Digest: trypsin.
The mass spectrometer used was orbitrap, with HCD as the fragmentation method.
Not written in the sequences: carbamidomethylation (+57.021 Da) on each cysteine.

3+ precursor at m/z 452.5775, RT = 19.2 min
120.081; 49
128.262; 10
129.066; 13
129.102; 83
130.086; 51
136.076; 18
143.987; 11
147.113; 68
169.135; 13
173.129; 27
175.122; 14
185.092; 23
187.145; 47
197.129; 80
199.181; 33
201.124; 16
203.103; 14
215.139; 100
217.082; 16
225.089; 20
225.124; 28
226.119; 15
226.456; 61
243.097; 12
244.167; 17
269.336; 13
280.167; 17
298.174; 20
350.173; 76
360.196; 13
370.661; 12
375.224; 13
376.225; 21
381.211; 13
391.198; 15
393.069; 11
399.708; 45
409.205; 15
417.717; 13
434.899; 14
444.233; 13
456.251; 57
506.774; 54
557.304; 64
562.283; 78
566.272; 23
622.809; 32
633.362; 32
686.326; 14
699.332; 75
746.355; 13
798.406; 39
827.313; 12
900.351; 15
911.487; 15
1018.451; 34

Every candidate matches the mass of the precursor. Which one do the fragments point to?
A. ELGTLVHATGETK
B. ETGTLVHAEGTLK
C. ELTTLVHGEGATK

Select C (ELTTLVHGEGATK).

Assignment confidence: 99%
Peak labels:
129.066 → GA internal
129.102 → y1-H2O
130.086 → y1-NH3
147.113 → y1
185.092 → TT-H2O internal
203.103 → TT internal
215.139 → a2
225.124 → b2-H2O
350.173 → y7²⁺
376.225 → y4
391.198 → y8-NH3²⁺
399.708 → y8²⁺
456.251 → y9²⁺
506.774 → y10²⁺
557.304 → y11²⁺
562.283 → y6
699.332 → y7
798.406 → y8
911.487 → y9